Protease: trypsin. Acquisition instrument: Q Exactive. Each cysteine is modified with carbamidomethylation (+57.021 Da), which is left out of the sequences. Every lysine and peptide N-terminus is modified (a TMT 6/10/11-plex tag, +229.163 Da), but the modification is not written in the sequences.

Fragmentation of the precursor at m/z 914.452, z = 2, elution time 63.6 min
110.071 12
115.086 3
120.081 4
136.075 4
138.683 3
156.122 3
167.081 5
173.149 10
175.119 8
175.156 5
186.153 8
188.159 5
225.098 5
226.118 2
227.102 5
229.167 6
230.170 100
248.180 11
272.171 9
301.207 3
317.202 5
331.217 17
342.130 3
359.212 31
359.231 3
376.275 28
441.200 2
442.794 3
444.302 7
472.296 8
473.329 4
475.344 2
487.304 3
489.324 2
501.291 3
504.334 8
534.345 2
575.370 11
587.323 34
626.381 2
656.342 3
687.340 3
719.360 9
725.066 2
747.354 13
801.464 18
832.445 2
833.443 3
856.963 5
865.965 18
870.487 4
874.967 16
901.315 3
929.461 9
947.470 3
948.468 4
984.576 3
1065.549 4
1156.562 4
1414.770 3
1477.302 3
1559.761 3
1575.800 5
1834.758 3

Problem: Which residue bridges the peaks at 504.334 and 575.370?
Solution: Gap 71.036: alanine (A), residue mass 71.037.

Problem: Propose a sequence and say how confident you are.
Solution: EIDCLS[+79.9663]PEAQK (prob. 0.99)

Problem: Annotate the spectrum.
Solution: cleaved tag at 230.17, a1 at 331.22, b1 at 359.21, y1 at 376.28, a2 at 444.30, b2 at 472.30, y2-NH3 at 487.30, y2 at 504.33, y3 at 575.37, b3 at 587.32, a4 at 719.36, b4 at 747.35, y5 at 801.46, y6-H3PO4 at 870.49, b6-H3PO4 at 929.46

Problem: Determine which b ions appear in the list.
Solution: b1, b2, b3 and b4.

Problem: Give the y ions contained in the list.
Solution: y1, y2, y3 and y5.